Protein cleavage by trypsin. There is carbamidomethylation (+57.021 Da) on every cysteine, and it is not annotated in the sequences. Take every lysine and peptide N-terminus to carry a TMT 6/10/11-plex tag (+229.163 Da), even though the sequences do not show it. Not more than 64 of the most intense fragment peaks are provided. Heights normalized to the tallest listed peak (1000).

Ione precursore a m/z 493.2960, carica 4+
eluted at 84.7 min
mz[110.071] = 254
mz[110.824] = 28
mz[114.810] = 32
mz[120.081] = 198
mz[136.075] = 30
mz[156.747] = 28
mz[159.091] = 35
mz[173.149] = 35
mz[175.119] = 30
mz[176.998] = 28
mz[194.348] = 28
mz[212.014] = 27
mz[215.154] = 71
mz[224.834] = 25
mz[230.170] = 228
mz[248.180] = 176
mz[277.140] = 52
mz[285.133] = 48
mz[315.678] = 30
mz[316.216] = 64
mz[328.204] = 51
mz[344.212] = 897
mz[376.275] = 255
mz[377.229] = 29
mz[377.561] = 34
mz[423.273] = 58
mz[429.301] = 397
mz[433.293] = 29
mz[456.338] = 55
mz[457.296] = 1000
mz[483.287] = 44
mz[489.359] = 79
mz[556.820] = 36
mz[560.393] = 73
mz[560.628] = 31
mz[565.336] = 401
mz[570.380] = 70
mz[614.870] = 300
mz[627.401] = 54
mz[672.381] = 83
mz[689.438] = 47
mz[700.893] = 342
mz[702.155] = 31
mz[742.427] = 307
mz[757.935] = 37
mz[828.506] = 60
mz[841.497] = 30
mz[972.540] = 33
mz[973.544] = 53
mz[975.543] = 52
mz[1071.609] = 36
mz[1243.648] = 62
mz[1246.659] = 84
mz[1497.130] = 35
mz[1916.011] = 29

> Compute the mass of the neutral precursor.
In daltons, 1969.155, from (m/z − 1.00728) × 4.

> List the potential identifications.
NILGDVFHREALK
ID confidence: secure, 99%

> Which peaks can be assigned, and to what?
imm H at 110.071 | imm F at 120.081 | intact tag at 230.170 | internal-FH at 285.133 | a1 at 316.216 | y6^3 at 328.204 | b1 at 344.212 | y1 at 376.275 | y7^3 at 377.229 | y7^3 M+1 at 377.561 | y5^2 at 423.273 | a2 at 429.301 | b2 at 457.296 | y6-NH3^2 at 483.287 | y2 at 489.359 | y7-NH3^2 at 556.820 | y3 at 560.393 | y7^2 at 565.336 | b3 at 570.380 | y8^2 at 614.870 | b4 at 627.401 | y9^2 at 672.381 | y4 at 689.438 | y10^2 at 700.893 | b5 at 742.427 | y5-NH3 at 828.506 | b6 at 841.497

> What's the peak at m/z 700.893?
For m/z 700.893, the assignment is y10^2: the last 10 residues (GDVFHREALK), charge 2+.